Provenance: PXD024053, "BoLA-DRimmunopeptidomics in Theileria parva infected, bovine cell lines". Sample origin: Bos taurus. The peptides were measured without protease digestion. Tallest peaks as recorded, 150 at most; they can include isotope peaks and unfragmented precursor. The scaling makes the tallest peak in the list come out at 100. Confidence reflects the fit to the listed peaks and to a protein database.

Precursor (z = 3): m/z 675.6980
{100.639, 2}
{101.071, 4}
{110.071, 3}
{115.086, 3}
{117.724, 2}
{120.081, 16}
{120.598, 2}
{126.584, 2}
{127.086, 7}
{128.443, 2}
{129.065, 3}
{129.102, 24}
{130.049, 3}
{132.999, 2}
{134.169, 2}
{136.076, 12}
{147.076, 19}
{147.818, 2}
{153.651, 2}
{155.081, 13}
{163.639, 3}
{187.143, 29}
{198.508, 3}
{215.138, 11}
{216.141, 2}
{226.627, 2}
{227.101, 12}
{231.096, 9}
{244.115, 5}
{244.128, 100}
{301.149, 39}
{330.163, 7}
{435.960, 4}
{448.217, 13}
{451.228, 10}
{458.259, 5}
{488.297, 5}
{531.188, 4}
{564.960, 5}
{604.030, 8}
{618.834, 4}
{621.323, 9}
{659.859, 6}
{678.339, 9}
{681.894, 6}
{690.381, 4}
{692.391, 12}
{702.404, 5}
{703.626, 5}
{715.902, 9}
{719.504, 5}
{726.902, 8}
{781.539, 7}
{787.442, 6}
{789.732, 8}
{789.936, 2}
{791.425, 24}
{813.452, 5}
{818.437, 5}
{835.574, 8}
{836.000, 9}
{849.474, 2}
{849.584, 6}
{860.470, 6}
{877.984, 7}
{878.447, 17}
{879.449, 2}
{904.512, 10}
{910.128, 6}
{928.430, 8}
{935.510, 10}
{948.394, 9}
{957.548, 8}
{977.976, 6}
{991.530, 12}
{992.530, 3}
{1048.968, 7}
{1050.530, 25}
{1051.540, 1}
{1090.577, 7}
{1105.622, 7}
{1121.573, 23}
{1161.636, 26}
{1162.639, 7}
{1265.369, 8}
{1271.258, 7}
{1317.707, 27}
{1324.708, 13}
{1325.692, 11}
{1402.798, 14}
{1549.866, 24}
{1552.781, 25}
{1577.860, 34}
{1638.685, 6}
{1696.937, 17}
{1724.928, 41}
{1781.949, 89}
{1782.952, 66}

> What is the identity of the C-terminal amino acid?
Residue: glutamine (Q).

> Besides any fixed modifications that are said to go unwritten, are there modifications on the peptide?
Nope.

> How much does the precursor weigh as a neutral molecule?
Taking the proton mass 1.00728 off the m/z and then multiplying by 3 gives 2024.072 Da.

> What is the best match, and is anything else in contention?
TLDKYGILADARLFFGPQ (confidence 99%)

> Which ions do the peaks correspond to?
147.076,y1 +Q
244.128,y2 +P
301.149,y3 +G
448.217,y4 +F
935.510,y8
1050.530,y9 +D
1121.573,y10 +A
215.138,b2 +TL
330.163,b3 +D
458.259,b4 +K
621.323,b5 +Y
678.339,b6 +G
791.425,b7 +I
904.512,b8 +L
1090.577,b10 +AD
1317.707,b12 +AR
715.902,b13^2 +L
1577.860,b14 +F
1724.928,b15 +F
1781.949,b16 +G
129.065,y1-H2O
130.049,y1-NH3
227.101,y2-NH3
187.143,a2
1549.866,a14
1696.937,a15
127.086,internal-GP-CO
155.081,internal-GP
488.297,internal-ARLF
101.071,imm Q
120.081,imm F
136.076,imm Y
216.141,b2 iso1
1051.540,y9 iso1
1782.952,b16 iso1

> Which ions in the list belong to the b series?
b2, b3, b4, b5, b6, b7, b8, b10, b12, b13, b14, b15 and b16.

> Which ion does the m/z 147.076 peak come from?
m/z 147.076 is due to y1, that is, the last residue (Q), charge 1+.

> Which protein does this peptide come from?
Fermitin family homolog 3 (FERMT3, Q32LP0), residues 79 to 96.